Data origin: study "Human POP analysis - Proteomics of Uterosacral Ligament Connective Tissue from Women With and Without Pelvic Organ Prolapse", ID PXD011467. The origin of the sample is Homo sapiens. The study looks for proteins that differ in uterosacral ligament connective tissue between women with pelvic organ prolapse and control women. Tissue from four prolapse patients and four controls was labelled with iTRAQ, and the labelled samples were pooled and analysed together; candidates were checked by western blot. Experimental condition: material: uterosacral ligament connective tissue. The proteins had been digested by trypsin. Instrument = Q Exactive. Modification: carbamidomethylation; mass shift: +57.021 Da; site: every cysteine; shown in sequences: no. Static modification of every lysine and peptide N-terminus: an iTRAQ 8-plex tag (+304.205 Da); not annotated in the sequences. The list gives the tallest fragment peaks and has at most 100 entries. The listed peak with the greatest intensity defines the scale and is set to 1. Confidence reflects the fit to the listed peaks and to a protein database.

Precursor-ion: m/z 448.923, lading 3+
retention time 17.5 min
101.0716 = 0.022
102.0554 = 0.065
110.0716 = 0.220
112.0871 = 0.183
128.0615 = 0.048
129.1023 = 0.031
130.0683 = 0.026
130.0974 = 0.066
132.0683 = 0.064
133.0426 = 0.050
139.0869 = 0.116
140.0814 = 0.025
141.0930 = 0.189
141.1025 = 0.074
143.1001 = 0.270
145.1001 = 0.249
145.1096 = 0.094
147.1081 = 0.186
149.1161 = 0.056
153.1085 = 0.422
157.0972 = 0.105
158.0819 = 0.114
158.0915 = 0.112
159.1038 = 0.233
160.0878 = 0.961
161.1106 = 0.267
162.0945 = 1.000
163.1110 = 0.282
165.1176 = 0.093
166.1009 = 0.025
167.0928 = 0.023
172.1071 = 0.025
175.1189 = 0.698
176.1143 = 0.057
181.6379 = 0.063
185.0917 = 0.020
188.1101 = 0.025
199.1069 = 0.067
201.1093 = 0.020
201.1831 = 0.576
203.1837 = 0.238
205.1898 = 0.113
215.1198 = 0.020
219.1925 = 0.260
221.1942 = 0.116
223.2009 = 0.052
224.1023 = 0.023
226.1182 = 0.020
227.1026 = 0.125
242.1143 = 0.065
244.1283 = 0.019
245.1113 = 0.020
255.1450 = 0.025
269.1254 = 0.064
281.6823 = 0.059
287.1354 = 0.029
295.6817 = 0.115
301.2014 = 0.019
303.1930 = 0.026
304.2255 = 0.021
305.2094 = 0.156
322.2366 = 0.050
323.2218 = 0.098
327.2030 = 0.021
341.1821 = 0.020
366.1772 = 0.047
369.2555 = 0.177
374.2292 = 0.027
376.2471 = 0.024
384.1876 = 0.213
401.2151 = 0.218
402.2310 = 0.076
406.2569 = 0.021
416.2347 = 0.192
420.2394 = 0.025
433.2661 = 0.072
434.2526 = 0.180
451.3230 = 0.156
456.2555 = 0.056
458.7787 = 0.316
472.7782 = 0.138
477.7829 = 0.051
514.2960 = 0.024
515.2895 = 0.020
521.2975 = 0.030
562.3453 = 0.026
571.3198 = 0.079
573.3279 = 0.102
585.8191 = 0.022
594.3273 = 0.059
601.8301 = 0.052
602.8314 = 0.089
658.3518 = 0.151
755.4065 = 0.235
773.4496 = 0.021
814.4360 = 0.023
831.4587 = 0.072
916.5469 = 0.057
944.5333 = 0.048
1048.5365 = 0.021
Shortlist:
1) ERPSGIPER	0.99
Modified residues: only the fixed ones; Theoretical neutral mass: 1343.7464 Da; Bond coverage: 8 of 8; Precursor neutral mass: 1343.747 Da; Peptide ends: one end was not made by the enzyme
Ions assigned: y1 +R = 175.1189; y3 +PE = 401.2151; y3(2+) = 201.1093; y4 +I = 514.2960; y5 +G = 571.3198; y6 +S = 658.3518; y7 +P = 755.4065; y8(2+) +R = 456.2555; b1 +E = 434.2526; b2(2+) +R = 295.6817; b5 +PSG = 831.4587; b5(2+) = 416.2347; b6 +I = 944.5333; b6(2+) = 472.7782; b7(2+) +P = 521.2975; b8(2+) +E = 585.8191; y1-NH3 = 158.0915; y2-NH3 = 287.1354; y3-NH3 = 384.1876; b2-NH3 = 573.3279; b5-NH3 = 814.4360; a1 = 406.2569; a6 = 916.5469; int. PSG-H2O = 224.1023; int. PSG = 242.1143; E immonium = 102.0554; R-NH3 immonium = 112.0871; cleaved tag = 305.2094